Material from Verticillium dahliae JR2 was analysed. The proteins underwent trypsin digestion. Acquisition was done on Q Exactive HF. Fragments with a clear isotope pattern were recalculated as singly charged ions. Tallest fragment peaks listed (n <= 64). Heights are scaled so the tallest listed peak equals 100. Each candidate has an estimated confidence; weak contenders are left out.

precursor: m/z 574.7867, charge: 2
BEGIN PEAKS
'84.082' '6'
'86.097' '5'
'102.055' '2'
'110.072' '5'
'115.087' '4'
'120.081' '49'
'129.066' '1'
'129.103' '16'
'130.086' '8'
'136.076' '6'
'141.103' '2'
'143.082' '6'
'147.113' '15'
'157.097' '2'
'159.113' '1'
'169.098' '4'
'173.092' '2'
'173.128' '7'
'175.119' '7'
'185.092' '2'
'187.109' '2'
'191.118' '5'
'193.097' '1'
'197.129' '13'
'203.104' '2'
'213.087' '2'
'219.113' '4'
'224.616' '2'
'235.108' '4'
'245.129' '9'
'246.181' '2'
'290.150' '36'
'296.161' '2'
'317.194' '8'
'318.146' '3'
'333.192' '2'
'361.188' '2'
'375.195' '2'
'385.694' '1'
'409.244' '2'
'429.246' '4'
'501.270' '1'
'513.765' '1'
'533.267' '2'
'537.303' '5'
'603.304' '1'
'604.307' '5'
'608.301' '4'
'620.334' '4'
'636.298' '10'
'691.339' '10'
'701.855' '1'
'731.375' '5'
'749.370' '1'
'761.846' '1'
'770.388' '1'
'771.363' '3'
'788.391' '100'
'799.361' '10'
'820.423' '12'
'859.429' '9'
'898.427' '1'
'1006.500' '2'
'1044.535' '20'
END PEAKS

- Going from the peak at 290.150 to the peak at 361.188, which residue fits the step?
  Gap: 71.038 | Match: alanine (A) | Residue mass: 71.037

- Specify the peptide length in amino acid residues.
  Residues: 12.

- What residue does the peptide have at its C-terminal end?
  Residue: arginine (R).

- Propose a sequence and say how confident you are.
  {"AAFAPSATDAAR": 0.99}

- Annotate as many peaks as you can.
  * 175.12 = y1
* 317.19 = y3
* 533.27 = y5
* 604.31 = y6
* 691.34 = y7
* 788.39 = y8
* 859.43 = y9
* 1006.50 = y10
* 143.08 = b2
* 290.15 = b3
* 361.19 = b4
* 770.39 = y8-H2O
* 771.36 = y8-NH3
* 385.69 = y8-H2O++
* 115.09 = a2
* 333.19 = a4
* 141.10 = AP-CO internal
* 157.10 = PS-CO internal
* 169.10 = AP internal
* 173.09 = AT internal
* 185.09 = PS internal
* 191.12 = AF-CO internal
* 219.11 = AF internal
* 120.08 = imm(F)

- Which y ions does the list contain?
  y1, y3, y5, y6, y7, y8, y9 and y10.

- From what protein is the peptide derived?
  RNA helicase (VDGE_00146, A0A444S2L4), residues 523 to 534; the same sequence is also encoded elsewhere (other genes: 1).

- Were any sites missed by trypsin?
  No.

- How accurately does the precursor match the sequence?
  Expected m/z 574.7884; deviation -2.9 ppm.